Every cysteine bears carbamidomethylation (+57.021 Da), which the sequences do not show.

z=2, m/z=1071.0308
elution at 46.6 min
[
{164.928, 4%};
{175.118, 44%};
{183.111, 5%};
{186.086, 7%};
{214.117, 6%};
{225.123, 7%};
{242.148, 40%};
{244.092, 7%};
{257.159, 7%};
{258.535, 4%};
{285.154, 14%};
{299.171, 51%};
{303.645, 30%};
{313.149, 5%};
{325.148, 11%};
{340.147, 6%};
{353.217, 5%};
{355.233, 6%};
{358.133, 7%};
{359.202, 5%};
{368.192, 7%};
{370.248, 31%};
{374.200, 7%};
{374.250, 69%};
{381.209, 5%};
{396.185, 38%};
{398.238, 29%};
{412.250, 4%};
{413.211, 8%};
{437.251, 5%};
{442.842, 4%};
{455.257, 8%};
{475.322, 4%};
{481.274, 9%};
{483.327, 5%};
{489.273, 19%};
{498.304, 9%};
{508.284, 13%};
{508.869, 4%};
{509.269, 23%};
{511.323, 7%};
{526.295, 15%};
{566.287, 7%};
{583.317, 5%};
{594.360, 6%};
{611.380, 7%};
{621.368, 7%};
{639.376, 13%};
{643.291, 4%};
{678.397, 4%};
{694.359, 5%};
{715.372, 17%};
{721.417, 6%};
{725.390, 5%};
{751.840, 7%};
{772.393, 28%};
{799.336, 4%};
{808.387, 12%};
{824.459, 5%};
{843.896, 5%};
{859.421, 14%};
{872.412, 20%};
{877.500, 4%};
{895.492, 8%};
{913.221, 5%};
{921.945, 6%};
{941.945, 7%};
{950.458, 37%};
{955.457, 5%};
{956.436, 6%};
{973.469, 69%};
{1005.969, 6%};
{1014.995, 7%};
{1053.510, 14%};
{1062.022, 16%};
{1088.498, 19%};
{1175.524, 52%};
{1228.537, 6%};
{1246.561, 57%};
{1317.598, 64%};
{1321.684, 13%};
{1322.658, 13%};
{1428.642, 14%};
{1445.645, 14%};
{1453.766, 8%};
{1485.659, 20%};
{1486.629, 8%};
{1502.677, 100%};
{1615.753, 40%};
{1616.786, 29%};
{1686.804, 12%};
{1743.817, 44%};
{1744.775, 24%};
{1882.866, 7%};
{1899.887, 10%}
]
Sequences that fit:
- LQGVGALGQAASDNSGPEDAKR (99%)
Calculated mass: 2140.0509 Da | Mass error: -1.8 ppm | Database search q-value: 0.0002 | Observed mass: 2140.047 Da
Annotation: y1+ = 175.118; int(QG) = 186.086; int(GVG) = 214.117; b2-NH3+ = 225.123; b2+ = 242.148; int(QGV) = 285.154; b3+ = 299.171; y3+ = 374.250; b4-NH3+ = 381.209; b4+ = 398.238; b5-H2O+ = 437.251; b5+ = 455.257; y4+ = 489.273; a6+ = 498.304; b6-H2O+ = 508.284; b6-NH3+ = 509.269; b6+ = 526.295; b7-H2O+ = 621.368; b7+ = 639.376; b8-H2O+ = 678.397; y6+ = 715.372; y15++ = 751.840; y7+ = 772.393; y16++ = 808.387; b9+ = 824.459; y17++ = 843.896; y8+ = 859.421; y18++ = 872.412; b10+ = 895.492; y19++ = 921.945; y20-NH3++ = 941.945; y20++ = 950.458; y9-H2O+ = 955.457; y9-NH3+ = 956.436; y9+ = 973.469; y21-NH3++ = 1005.969; prec-H2O++ = 1062.022; y10+ = 1088.498; y11+ = 1175.524; y12-H2O+ = 1228.537; y12+ = 1246.561; y13+ = 1317.598; y14-NH3+ = 1428.642; y14+ = 1445.645; y15-NH3+ = 1485.659; y15+ = 1502.677; y16+ = 1615.753; y17+ = 1686.804; y18+ = 1743.817; y20-NH3+ = 1882.866; y20+ = 1899.887

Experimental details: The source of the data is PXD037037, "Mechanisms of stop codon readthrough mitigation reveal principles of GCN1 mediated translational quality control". The study covers Caenorhabditis elegans and Homo sapiens. Protein digestion was performed with trypsin. Acquisition: HCD on Q Exactive HF.